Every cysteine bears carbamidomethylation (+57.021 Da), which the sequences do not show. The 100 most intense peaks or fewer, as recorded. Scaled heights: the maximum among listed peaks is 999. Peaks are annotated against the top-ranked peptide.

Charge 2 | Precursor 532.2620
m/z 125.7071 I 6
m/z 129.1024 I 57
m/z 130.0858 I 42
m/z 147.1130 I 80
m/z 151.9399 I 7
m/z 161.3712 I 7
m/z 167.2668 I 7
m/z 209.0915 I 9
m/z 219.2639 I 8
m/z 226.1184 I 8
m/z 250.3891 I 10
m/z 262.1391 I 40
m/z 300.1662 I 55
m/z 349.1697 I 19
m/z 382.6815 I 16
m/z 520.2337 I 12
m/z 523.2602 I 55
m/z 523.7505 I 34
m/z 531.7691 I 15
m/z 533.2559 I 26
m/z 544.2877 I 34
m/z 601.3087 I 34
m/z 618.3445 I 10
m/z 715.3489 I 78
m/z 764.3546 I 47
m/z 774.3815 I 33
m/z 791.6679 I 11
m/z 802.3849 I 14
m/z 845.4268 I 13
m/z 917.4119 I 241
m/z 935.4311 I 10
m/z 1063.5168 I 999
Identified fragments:
- 147.1130: y1 +K
- 262.1391: y2 +D
- 349.1697: y3 +S
- 520.2337: y5 +GN
- 764.3546: y7 +PF
- 382.6815: y7++
- 300.1662: b2 +(+42.01)-TR
- 544.2877: b4 +PF
- 601.3087: b5 +G
- 715.3489: b6 +N
- 802.3849: b7 +S
- 917.4119: b8 +D
- 129.1024: y1-H2O
- 130.0858: y1-NH3
- 523.2602: prec-H2O++
- 523.7505: prec-NH3++
- 1063.5168: prec
Peptide matches:
1) (+42.01)-TRPFGNSDK 99%
Molecular formula: C45H70N14O16
Precursor mass error: +0.0 ppm
Explained intensity: 91%
Bonds covered: 6 of 8
Protein: Transmembrane protein 134 (LOC113494491, A0A7E5VK61)
Location: 2-10
Species: Trichoplusia ni
Observed mass: 1062.509 Da
Order not shown by the fragments: T1-R2, P3-F4

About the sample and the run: The study covers Spodoptera frugiperda and Trichoplusia ni. Conditions of this sample: strain: High Five; material: cells; extract: tryptic peptides, high pH reversed-phase prefractionated; method: MaxQuant Andromeda peak list, HCD FTMS. Proteolytic enzyme: trypsin. Note that fragments of known charge are reported as if singly charged.